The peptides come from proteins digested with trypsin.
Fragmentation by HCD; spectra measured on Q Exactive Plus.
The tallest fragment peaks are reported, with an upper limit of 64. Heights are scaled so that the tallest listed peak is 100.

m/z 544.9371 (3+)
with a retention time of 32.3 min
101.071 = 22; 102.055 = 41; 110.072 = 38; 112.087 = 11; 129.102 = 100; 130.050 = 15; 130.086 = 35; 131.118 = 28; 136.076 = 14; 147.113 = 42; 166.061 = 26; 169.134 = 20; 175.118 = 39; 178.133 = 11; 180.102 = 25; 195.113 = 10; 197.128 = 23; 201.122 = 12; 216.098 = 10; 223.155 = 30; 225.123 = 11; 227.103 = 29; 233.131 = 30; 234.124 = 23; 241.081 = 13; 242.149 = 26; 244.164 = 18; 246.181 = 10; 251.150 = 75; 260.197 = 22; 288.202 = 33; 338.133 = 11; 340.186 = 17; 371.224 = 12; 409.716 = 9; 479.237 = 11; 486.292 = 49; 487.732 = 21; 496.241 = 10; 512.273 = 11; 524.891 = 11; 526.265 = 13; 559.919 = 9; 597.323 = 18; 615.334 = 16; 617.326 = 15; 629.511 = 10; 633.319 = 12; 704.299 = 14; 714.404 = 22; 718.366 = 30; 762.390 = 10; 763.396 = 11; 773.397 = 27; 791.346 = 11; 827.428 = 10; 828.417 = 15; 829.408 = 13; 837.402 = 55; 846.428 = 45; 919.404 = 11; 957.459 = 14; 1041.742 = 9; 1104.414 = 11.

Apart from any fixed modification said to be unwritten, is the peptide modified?
Negative.

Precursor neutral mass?
Taking the proton mass 1.00728 off the m/z and then multiplying by 3 gives 1631.789 Da.

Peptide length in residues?
Its length is 14 residues.

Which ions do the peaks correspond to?
| m/z | ion |
|---|---|
| 147.113 | y1 +K |
| 260.197 | y2 +I |
| 486.292 | y4 +PE |
| 615.334 | y5 +E |
| 714.404 | y6 +V |
| 180.102 | b3^2 +KTE |
| 791.346 | b7 |
| 919.404 | b8 +Q |
| 129.102 | y1-H2O |
| 130.086 | y1-NH3 |
| 597.323 | y5-H2O |
| 101.071 | Imm-Q |
| 102.055 | Imm-E |

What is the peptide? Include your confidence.
KTEESESQVEPEIK (0.99)